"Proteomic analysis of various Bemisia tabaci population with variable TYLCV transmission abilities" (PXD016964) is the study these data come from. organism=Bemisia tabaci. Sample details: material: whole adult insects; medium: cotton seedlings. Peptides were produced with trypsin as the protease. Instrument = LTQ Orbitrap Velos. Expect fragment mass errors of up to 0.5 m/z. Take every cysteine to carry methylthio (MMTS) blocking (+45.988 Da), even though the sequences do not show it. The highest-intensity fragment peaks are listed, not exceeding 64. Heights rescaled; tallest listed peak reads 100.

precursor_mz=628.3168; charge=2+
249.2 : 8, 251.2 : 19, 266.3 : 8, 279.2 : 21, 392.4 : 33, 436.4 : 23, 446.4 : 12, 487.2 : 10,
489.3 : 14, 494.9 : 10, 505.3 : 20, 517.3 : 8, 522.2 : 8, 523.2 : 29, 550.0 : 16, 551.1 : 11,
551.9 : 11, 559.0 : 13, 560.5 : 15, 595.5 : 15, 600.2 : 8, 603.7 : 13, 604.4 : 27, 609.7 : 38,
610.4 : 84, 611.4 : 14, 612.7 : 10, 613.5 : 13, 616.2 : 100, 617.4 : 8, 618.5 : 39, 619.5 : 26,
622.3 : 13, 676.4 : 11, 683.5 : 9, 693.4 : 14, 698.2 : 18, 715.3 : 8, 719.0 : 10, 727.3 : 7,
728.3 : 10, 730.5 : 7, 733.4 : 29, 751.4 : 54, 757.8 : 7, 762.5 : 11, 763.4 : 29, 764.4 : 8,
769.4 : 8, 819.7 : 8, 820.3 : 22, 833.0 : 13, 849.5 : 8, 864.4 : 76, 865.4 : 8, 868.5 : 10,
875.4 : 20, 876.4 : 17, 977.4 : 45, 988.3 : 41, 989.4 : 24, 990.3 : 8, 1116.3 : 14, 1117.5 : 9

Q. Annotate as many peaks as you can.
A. {"251.2": "a2", "279.2": "b2", "392.4": "b3", "436.4": "y4", "487.2": "b4-H2O", "489.3": "y9²⁺", "505.3": "b4", "523.2": "y5", "616.2": "b5-H2O", "617.4": "b5-NH3", "622.3": "y6", "715.3": "b6-H2O", "733.4": "b6", "751.4": "y7", "820.3": "b7", "864.4": "y8", "865.4": "y8 isotope", "977.4": "y9"}

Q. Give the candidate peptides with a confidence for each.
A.
1. DYILEVSTMGK - high

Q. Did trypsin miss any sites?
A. Missed cleavages: none.

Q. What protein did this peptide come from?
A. Peptidase A1 domain-containing protein (BEMITA_LOCUS9366, A0A9P0AFT4), residues 333 to 343.